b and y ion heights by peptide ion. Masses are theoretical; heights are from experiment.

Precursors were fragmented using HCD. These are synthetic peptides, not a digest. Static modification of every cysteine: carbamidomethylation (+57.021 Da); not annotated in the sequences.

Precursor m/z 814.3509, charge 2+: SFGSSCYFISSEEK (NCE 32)
147.113 160 y1
235.108 569 b2
276.155 230 y2
292.129 350 b3
379.161 70 b4
405.198 70 y3
492.230 310 y4
579.262 999 y5
581.758 30 y9++
692.346 480 y6
839.415 589 y7
1002.478 490 y8
1162.509 310 y9
1249.541 410 y10
1336.573 150 y11
1393.594 649 y12

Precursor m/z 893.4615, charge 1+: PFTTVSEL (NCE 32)
245.128 828 b2
346.176 999 b3
348.177 158 y3
447.224 710 b4
546.292 197 b5
633.324 118 b6

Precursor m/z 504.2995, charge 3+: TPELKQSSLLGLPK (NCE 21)
147.113 55 y1
199.108 416 b2
244.166 500 y2
264.181 139 y5++
320.723 83 y6++
328.150 139 b3
349.198 28 b6++
357.250 28 y3
392.714 166 b7++
414.271 999 y4
436.230 222 b8++
441.234 83 b4
492.772 361 b9++
527.355 999 y5
535.832 250 y10++
549.314 500 b10++
569.329 250 b5
577.824 139 b11++
592.374 250 y11++
634.366 194 b12++
640.439 444 y6
656.895 999 y12++
705.422 777 y13++
727.471 166 y7
814.503 166 y8
871.452 111 b8
984.536 222 b9

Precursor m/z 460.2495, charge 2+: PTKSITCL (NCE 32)
132.102 719 y1
199.108 230 b2
292.133 999 y2
314.687 100 b6++
327.203 370 b3
393.180 240 y3
394.702 240 b7++
414.235 290 b4
506.264 240 y4
527.319 180 b5
628.366 290 b6
721.391 310 y6
788.397 120 b7
822.439 549 y7

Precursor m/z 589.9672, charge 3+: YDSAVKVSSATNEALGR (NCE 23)
175.119 28 y1
232.140 166 y2
279.098 500 b2
330.177 83 y6++
345.224 222 y3
366.130 55 b3
380.701 139 y7++
416.262 444 y4
437.167 55 b4
536.235 83 b5
545.304 305 y5
555.277 83 b11++
612.299 55 b12++
616.833 139 y12++
659.347 389 y6
666.367 139 y13++
676.820 139 b13++
701.886 111 y14++
712.339 55 b14++
745.402 999 y15++
760.395 194 y7
763.398 55 b7
768.881 55 b15++
802.916 278 y16++
831.432 55 y8
850.430 28 b8
918.464 55 y9
937.463 28 b9
1005.496 55 y10
1008.500 111 b10
1109.547 55 b11

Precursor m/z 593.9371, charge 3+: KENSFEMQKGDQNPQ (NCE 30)
147.076 208 y1
244.129 645 y2
258.145 21 b2
368.169 21 b6++
372.188 146 b3
459.220 62 b4
590.277 31 b10++
606.288 94 b5
647.790 135 b11++
704.812 42 y12++
711.820 343 b12++
735.331 219 b6
761.833 52 y13++
768.841 999 b13++
817.367 21 b14++
866.371 114 b7
994.430 135 b8
1122.525 21 b9
1294.573 21 b11

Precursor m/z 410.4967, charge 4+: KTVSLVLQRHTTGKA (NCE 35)
218.150 219 y2
230.150 41 b2
275.171 246 y3
329.218 82 b3
337.861 68 y9+++
370.884 68 y10+++
376.219 233 y4
385.717 55 y7++
408.579 14 y11+++
416.250 246 b4
437.589 41 y12+++
449.746 328 y8++
470.612 14 y13+++
477.267 110 y5
506.288 999 y9++
529.334 465 b5
555.823 370 y10++
612.365 151 y11++
614.326 55 y6
628.403 82 b6
655.881 438 y12++
705.415 14 y13++
711.415 27 b13++
770.427 68 y7
898.485 68 y8
1011.569 68 y9
1110.638 27 y10

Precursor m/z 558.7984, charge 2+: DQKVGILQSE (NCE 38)
148.060 839 y1
235.092 999 y2
244.093 340 b2
363.151 80 y3
372.188 120 b3
377.727 10 b7++
471.256 250 b4
476.235 30 y4
485.272 60 b9++
528.278 170 b5
641.362 340 b6
754.446 120 b7
873.504 110 y8
882.504 20 b8

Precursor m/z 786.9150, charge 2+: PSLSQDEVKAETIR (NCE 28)
175.119 290 y1
185.092 270 b2
288.203 30 y2
298.176 230 b3
385.208 250 b4
389.251 260 y3
513.267 140 b5
518.293 190 y4
589.330 569 y5
594.815 110 y10++
628.294 310 b6
638.331 659 y11++
694.873 819 y12++
717.425 579 y6
738.389 999 y13++
757.336 150 b7
816.494 370 y7
856.405 210 b8
945.536 460 y8
984.500 120 b9
1055.537 40 b10
1060.563 659 y9
1184.579 80 b11
1188.622 380 y10
1275.654 609 y11
1388.738 90 y12
1398.711 30 b13
1475.770 40 y13

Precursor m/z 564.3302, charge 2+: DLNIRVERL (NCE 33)
132.102 20 y1
229.118 110 b2
288.203 100 y2
336.711 20 y5++
343.161 110 b3
393.253 30 y6++
417.246 40 y3
450.275 420 y7++
456.245 10 b4
498.783 170 b8++
506.817 999 y8++
516.314 100 y4
612.346 40 b5
711.415 20 b6
840.457 90 b7